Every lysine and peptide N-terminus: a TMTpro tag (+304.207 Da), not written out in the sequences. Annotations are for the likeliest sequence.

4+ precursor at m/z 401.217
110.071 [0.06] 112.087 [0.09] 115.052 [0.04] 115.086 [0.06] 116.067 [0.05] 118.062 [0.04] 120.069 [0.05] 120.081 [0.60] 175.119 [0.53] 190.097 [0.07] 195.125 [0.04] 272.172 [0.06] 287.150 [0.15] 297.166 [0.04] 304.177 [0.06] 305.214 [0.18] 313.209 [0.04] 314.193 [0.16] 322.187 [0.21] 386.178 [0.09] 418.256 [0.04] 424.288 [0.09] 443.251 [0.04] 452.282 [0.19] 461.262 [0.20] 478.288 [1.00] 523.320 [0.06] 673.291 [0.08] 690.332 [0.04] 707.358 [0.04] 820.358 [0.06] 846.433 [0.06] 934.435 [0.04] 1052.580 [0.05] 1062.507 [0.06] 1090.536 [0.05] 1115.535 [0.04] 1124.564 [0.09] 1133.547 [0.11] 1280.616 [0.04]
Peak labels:
478.288 y(3)
120.081 imm(F)
175.119 y(1)
461.262 y(3)-NH3
452.282 b(1)
305.214 cleaved tag
314.193 y(2)-NH3
1133.547 y(9)-NH3
386.178 internal DRN
424.288 a(1)
1124.564 b(7)
112.087 imm(R-NH3)
846.433 y(6)-NH3
1062.507 y(8)-NH3
304.177 internal FR
523.320 b(2)
313.209 y(2)-H2O
690.332 y(5)-NH3
707.358 y(5)
What it could be:
1. FATDRNDFRR: confident, 99%
Mods: only the fixed ones | Formula: C63[13C]7H109N21[15N]2O20 | Intensity explained: 74% | Cleavages seen: 5 of 9 | Measured neutral mass: 1600.839 Da | Residues whose order the peaks leave open: T3-R5, N6-D7, F8-R9

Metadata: The sample under study is from Mus musculus. The sample: strain: C57BL/6J; genotype: wild type; mixed in run: ages 6, 15, 24 and 30 months. Proteins were digested with trypsin. Instrument = Orbitrap Fusion Lumos.